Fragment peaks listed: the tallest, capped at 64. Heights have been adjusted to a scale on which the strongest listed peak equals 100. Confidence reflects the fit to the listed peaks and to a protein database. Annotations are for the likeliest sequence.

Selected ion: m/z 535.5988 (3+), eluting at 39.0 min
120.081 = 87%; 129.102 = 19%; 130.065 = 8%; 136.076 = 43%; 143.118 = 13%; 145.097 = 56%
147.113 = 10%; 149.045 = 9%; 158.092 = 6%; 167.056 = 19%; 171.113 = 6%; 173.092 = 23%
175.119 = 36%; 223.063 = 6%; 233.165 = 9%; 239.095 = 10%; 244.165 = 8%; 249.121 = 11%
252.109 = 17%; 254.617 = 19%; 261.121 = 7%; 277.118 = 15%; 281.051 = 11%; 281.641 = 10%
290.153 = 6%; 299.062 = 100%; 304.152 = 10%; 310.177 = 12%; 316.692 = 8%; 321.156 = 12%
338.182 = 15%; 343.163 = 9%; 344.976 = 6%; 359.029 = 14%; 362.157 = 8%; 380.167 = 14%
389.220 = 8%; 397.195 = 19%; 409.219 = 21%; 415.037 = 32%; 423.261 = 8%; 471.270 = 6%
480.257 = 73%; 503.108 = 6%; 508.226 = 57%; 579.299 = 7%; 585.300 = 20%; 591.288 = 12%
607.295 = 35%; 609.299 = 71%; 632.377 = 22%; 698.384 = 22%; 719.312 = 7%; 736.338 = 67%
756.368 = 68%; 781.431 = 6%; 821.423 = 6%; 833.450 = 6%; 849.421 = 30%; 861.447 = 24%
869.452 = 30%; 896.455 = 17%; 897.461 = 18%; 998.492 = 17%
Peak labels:
175.119 y1 +R
338.182 y2 +Y
409.219 y3 +A
480.257 y4 +A
609.299 y5 +E
756.368 y6 +F
869.452 y7 +L
998.492 y8 +E
252.109 b2 +HN
380.167 b3 +Q
508.226 b4 +Q
254.617 b4++
607.295 b5 +V
304.152 b5++
736.338 b6 +E
849.421 b7 +L
158.092 y1-NH3
321.156 y2-NH3
591.288 y5-H2O
362.157 b3-H2O
719.312 b6-NH3
579.299 a5
821.423 a7
277.118 internal FE
120.081 immonium F
136.076 immonium Y
First choice: HNQQVELFEAAYR
Est. probability: 0.99
Modified residues: none | Monoisotopic mass: 1603.7743 Da | Error: +0.2 ppm | Intensity explained: 56% | Cleavages seen: 11 of 12 | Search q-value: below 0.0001 | From protein: Restriction endonuclease type IV Mrr domain-containing protein (FRAAL3325, Q0RKI9) | Residues: 131-143 | Protein's organism: Frankia alni | Precursor neutral mass: 1603.775 Da | Order not shown by the fragments: H1-N2

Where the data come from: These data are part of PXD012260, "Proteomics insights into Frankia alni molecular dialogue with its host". The sample was taken from Frankia alni ACN14a. Recorded for this sample: strain: ACN14a. The protein sample was treated with trypsin for digestion. The data come from Q Exactive.